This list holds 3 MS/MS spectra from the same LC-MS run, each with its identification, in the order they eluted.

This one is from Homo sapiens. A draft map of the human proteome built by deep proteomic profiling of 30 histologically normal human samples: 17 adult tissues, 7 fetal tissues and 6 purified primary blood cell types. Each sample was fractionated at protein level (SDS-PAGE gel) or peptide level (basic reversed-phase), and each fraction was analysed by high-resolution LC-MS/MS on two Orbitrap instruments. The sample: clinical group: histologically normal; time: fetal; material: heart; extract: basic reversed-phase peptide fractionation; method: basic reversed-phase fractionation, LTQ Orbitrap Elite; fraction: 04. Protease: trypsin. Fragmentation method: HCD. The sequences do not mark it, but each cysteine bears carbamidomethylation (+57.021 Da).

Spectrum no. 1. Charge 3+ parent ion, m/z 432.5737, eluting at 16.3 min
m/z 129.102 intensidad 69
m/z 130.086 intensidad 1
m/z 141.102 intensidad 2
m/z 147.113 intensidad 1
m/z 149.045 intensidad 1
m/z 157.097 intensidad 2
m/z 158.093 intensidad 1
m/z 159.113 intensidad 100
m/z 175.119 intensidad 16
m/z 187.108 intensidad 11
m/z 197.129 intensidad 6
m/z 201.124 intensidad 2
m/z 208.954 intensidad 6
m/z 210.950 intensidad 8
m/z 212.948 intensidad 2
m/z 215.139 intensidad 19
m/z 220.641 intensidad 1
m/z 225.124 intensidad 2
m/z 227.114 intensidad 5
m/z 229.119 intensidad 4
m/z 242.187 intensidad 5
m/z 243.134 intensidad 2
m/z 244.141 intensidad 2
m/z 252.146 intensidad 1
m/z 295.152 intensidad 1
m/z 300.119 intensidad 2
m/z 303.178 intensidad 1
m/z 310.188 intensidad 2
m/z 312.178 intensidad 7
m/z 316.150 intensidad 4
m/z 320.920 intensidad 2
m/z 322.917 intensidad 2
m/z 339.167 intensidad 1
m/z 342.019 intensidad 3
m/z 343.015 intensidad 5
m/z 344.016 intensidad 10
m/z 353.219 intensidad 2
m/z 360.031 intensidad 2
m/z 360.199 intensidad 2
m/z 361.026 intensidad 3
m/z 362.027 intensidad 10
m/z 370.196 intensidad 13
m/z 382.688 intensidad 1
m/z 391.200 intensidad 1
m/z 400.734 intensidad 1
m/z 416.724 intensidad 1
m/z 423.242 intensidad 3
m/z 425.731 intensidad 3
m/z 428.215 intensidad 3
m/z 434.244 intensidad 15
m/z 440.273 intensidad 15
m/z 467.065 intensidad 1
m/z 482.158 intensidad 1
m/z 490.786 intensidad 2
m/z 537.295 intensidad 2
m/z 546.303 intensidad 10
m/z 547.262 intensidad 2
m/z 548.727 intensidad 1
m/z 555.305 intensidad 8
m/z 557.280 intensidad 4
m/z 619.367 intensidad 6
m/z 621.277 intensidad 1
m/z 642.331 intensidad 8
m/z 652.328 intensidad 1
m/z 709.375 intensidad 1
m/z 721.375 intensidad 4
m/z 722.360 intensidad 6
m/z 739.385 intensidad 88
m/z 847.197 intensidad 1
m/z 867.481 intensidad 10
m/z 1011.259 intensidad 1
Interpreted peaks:
a(2)	159.113
y(6)	739.385
int. EI-CO	215.139
y(1)	175.119
y(7)++	434.244
y(3)	440.273
y(6)++	370.196
b(2)	187.108
y(9)-H2O++	546.303
y(7)	867.481
y(4)	555.305
y(5)	642.331
y(2)	312.178
y(6)-NH3	722.360
int. IK	242.187
y(6)-H2O	721.375
b(3)	316.150
int. VE	229.119
y(7)-NH3++	425.731
int. KPSD	428.215
y(3)-NH3	423.242
int. VE-CO	201.124
int. PSD	300.119
y(8)++	490.786
int. EI	243.134
int. EI-H2O	225.124
y(4)-H2O	537.295
y(1)-NH3	158.093
y(3)++	220.641
y(2)-NH3	295.152
Putative IDs:
1. SVEIKPSDKHR - 99%
Explained intensity: 67%
Neutral mass: 1294.699 Da
Order taken from the database: S1-V2

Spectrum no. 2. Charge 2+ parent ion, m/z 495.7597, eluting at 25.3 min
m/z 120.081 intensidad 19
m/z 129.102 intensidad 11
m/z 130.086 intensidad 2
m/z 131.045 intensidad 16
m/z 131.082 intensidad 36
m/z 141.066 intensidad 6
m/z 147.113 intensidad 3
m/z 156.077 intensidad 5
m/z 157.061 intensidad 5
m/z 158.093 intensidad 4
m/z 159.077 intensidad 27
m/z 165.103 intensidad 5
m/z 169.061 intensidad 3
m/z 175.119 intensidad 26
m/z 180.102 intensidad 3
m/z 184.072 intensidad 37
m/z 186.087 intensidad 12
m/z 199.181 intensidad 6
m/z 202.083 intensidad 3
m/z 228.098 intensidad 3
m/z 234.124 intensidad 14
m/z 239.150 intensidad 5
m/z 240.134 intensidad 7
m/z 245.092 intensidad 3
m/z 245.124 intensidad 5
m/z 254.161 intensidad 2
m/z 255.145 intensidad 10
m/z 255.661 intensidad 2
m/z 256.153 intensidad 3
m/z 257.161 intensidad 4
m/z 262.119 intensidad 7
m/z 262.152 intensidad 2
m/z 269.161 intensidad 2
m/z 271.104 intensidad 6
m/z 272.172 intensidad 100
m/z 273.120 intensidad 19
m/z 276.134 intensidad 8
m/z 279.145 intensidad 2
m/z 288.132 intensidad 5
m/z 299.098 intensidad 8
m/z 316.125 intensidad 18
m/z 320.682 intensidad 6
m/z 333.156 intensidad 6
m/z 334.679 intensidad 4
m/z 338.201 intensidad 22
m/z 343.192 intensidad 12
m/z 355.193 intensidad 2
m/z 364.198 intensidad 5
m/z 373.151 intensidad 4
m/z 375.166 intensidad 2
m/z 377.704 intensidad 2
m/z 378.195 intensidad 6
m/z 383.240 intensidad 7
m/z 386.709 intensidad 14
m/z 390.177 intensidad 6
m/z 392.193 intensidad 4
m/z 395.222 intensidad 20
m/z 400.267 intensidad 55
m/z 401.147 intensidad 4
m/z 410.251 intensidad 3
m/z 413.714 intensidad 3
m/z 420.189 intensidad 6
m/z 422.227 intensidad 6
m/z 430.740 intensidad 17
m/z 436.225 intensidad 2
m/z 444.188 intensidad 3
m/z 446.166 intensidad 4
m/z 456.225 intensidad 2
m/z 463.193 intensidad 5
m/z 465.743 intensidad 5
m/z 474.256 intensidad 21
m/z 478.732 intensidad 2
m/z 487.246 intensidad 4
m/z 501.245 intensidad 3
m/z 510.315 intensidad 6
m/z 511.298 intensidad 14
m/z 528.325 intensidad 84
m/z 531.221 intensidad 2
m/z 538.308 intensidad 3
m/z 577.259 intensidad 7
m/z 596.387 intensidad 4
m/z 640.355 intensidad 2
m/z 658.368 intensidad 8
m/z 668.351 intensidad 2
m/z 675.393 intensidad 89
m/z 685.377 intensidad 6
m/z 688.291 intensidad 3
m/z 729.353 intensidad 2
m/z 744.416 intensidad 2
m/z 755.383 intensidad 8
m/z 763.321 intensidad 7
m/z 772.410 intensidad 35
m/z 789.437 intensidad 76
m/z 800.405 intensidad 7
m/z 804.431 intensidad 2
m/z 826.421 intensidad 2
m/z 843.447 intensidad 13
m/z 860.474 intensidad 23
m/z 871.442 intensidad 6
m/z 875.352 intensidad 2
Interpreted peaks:
y(2)	272.172
y(5)	675.393
y(4)	528.325
y(6)	789.437
y(3)	400.267
b(2)-H2O	184.072
y(6)-NH3	772.410
y(1)	175.119
y(7)	860.474
y(5)++	338.201
y(6)++	395.222
Imm-F	120.081
b(3)	316.125
y(7)++	430.740
b(1)	131.045
int. NF-CO	234.124
y(6)-NH3++	386.709
y(4)-NH3	511.298
y(7)-NH3	843.447
int. AN	186.087
y(2)-NH3	255.145
y(5)-NH3	658.368
int. FQ	276.134
b(3)-NH3	299.098
y(3)-NH3	383.240
int. NF	262.119
y(4)-H2O	510.315
y(7)-NH3++	422.227
int. NFQ	390.177
int. ANF	333.156
b(4)	463.193
a(3)	288.132
b(4)-NH3	446.166
y(1)-NH3	158.093
prec-NH3++	487.246
int. QK	257.161
y(4)-NH3++	256.153
b(2)	202.083
y(2)-H2O	254.161
Putative IDs:
1. [Carbamyl]-SANFQKPR - 99%
Explained intensity: 70%
Neutral mass: 989.505 Da
Order taken from the database: none

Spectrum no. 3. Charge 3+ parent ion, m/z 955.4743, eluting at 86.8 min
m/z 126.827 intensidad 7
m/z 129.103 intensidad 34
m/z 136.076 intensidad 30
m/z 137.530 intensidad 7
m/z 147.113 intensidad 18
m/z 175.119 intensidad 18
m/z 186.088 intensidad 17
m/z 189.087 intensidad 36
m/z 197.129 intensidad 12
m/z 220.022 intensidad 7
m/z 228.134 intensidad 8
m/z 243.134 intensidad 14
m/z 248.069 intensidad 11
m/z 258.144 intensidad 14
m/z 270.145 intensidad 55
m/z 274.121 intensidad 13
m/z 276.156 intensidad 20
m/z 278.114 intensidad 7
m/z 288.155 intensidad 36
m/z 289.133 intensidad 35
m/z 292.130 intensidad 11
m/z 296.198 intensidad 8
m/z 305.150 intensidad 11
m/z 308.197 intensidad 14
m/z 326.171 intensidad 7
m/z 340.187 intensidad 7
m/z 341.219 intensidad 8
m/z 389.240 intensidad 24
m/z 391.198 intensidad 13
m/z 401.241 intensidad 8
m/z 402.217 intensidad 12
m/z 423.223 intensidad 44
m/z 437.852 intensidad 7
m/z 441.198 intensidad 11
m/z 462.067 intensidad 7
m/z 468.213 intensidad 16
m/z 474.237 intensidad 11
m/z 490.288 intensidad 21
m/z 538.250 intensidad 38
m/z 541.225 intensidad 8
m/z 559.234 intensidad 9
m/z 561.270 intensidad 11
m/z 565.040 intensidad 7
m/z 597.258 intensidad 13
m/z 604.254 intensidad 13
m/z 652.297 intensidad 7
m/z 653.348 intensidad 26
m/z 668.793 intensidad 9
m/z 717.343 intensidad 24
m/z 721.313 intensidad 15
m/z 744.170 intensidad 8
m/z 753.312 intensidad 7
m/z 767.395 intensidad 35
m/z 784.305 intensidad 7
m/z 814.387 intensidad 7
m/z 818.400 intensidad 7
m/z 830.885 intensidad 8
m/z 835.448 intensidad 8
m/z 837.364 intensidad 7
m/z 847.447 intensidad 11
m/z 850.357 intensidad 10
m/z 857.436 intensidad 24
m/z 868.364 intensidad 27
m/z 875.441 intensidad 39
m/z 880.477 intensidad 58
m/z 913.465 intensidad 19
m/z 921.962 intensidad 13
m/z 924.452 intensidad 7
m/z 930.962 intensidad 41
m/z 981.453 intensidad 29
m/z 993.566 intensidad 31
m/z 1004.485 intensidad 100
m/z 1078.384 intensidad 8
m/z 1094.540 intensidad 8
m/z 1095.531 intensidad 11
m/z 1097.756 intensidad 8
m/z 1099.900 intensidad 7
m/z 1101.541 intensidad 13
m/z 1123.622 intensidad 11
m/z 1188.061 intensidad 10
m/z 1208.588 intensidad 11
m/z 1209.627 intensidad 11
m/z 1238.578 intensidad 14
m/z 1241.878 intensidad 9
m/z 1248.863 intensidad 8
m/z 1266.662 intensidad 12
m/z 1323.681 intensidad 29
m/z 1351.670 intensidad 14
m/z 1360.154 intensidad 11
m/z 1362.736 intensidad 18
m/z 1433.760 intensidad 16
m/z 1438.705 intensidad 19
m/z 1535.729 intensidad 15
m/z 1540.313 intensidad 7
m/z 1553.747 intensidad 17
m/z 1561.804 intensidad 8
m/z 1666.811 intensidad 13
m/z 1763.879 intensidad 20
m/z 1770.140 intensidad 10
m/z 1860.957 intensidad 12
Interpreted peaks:
b(8)	1004.485
y(7)	880.477
b(3)-H2O	270.145
int. PPLD	423.223
y(17)++	930.962
b(7)	875.441
int. PPLDD	538.250
b(2)	189.087
b(3)	288.155
y(6)	767.395
int. CK	289.133
y(1)-H2O	129.103
y(8)	993.566
Imm-Y	136.076
y(12)	1323.681
y(5)	653.348
y(3)	389.240
b(7)-H2O	857.436
y(4)	490.288
y(16)	1763.879
y(2)	276.156
y(13)	1438.705
y(1)	147.113
y(14)	1553.747
y(14)-H2O	1535.729
b(22)++	1238.578
int. EI	243.134
int. PPL	308.197
y(2)-H2O	258.144
b(9)	1101.541
int. LC	274.121
int. CKWE	604.254
y(17)-H2O++	921.962
int. INY	391.198
y(15)	1666.811
y(11)	1266.662
int. LCK	402.217
b(5)	561.270
y(10)	1209.627
int. PLDD	441.198
a(7)	847.447
b(21)++	1188.061
b(4)	401.241
int. IN	228.134
int. IIN	341.219
int. PLD	326.171
int. NY	278.114
Putative IDs:
1. TSVLCKWEPPLDDGGSEIINYTLEK - 99%
Explained intensity: 66%
Neutral mass: 2863.401 Da
Order taken from the database: T1-S2, K6-W7, S16-E17